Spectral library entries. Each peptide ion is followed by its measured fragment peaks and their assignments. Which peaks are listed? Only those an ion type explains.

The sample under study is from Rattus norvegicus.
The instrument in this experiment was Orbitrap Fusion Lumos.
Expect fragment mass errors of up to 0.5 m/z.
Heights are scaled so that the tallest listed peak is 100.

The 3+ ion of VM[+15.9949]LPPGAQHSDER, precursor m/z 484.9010
175.08/53.9 <y_1>
247.00/49.9 <b_2>
304.05/92.5 <y_2>
418.98/14.7 <y_3>
450.20/20.3 <y_8^2>
498.87/88.6 <y_9^2>
506.13/36.7 <y_4>
547.27/100.0 <y_10^2>
643.16/26.1 <y_5>
899.26/15.5 <y_8>
996.33/51.8 <y_9>
997.28/33.1 <y_9 iso1>
Match probability: 0.99